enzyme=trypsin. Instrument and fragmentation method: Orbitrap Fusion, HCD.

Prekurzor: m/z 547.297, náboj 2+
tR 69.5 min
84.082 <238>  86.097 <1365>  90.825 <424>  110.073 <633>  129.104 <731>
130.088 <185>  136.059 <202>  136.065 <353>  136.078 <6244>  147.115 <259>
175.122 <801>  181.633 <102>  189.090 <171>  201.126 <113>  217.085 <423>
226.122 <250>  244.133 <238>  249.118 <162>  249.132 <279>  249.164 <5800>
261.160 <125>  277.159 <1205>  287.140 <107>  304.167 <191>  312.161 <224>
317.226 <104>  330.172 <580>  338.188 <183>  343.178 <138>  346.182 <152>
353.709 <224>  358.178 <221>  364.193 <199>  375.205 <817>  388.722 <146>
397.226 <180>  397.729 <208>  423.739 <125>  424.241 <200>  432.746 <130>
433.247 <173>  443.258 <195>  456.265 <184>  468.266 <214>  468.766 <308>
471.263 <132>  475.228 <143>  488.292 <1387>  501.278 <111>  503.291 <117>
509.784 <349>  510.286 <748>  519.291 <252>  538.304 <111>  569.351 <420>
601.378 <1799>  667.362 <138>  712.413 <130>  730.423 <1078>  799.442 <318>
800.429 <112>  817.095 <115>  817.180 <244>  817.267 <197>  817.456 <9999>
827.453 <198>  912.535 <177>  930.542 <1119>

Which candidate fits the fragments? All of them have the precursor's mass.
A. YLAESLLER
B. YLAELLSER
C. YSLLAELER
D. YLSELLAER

Answer D: YLSELLAER. Matches (b and y ions) = 5 for A, 5 for B, 5 for C and 10 for D.

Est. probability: 0.99
Marked peaks: 817.456 is y(7), 136.078 is immonium Y, 249.164 is a(2), 601.378 is y(5), 488.292 is y(4), 86.097 is immonium L/I, 277.159 is b(2), 930.542 is y(8), 730.423 is y(6), 375.205 is y(3), 175.122 is y(1), 330.172 is internal-LSE, 217.085 is internal-SE, 799.442 is y(7)-18, 312.161 is internal-LSE-18, 358.178 is y(3)-17, 364.193 is b(3), 443.258 is internal-LSEL, 304.167 is y(2), 912.535 is y(8)-18, 189.090 is internal-SE-28, 346.182 is b(3)-18, 475.228 is b(4)-18, 471.263 is y(4)-17, 712.413 is y(6)-18, 201.126 is internal-LS, 800.429 is y(7)-17, 538.304 is p-18(2+), 287.140 is y(2)-17